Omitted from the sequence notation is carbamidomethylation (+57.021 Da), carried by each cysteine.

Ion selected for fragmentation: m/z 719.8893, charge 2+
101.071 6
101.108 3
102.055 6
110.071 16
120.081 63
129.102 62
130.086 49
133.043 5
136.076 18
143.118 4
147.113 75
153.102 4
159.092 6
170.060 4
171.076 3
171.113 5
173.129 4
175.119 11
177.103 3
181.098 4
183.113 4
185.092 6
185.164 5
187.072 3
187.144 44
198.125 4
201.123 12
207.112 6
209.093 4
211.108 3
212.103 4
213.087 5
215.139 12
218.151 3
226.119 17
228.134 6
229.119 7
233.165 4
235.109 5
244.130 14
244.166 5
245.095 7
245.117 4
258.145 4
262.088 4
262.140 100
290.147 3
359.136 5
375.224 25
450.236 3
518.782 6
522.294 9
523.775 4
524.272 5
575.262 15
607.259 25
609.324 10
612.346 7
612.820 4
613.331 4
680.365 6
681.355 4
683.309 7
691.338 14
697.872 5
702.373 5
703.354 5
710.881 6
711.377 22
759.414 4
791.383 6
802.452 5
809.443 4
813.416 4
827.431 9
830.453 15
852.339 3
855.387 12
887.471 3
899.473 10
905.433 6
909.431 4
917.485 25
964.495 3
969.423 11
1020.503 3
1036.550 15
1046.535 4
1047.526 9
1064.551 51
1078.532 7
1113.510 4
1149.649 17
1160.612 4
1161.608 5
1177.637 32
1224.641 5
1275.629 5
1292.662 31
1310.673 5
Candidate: [+43.0058]-VLNNKFASFIDK - fairly confident, 90%
Modifications: carbamylation on the N-terminus | Theoretical neutral mass: 1437.7616 Da | Mass error: +1.7 ppm | Share of listed intensity explained: 64% | Bond coverage: 7 of 11 | Measured neutral mass: 1437.764 Da
Matched peaks: immonium K = 101.108, immonium F = 120.081, y(1)-18 = 129.102, y(1)-17 = 130.086, y(1) = 147.113, internal-ID-28 = 201.123, internal-SF-28 = 207.112, internal-LN = 228.134, internal-ID = 229.119, internal-SF = 235.109, y(2)-18 = 244.130, y(2)-17 = 245.117, y(2) = 262.140, y(3) = 375.224, b(8)-18^2 = 450.236, y(4) = 522.294, b(9)-18^2 = 523.775, b(9)-17^2 = 524.272, y(5) = 609.324, b(5) = 612.346, y(6) = 680.365, prec-18^2 = 710.881, prec-17^2 = 711.377, b(6) = 759.414, a(7) = 802.452, y(7) = 827.431, b(7) = 830.453, b(8)-18 = 899.473, b(8) = 917.485, a(9) = 1036.550, b(9)-18 = 1046.535, b(9)-17 = 1047.526, b(9) = 1064.551, a(10) = 1149.649, b(10)-17 = 1160.612, b(10)-17+i = 1161.608, b(10) = 1177.637, b(11)-17 = 1275.629, b(11) = 1292.662

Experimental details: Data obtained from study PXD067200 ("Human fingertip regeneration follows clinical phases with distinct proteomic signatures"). Sample from Homo sapiens. Sample details: material: wound fluid; clinical group: fingertip amputation wound; treatment: silicone finger cap. Digest: trypsin. What were the spectra measured on? Q Exactive HF.